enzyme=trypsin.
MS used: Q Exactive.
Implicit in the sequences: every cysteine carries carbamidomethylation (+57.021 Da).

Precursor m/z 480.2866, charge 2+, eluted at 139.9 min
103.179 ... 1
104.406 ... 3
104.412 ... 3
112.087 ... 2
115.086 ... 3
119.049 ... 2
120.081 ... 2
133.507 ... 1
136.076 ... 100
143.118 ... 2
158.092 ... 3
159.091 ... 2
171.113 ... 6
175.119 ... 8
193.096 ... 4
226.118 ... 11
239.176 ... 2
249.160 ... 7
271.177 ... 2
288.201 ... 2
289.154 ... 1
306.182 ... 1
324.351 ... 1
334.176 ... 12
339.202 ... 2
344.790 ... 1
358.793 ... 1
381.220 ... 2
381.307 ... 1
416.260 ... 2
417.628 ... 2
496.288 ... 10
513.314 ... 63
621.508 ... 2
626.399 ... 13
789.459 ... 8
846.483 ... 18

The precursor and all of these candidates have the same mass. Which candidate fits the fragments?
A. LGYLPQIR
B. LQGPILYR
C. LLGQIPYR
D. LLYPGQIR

A - LGYLPQIR.

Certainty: 99%
Explained peaks: y1 = 175.119; y2 = 288.201; y3 = 416.260; y4 = 513.314; y5 = 626.399; y6 = 789.459; y7 = 846.483; b2 = 171.113; b3 = 334.176; y1-17 = 158.092; y2-17 = 271.177; y4-17 = 496.288; a2 = 143.118; a3 = 306.182; int(PQ) = 226.118; int(LPQ) = 339.202; imm. R-17 = 112.087; imm. Y = 136.076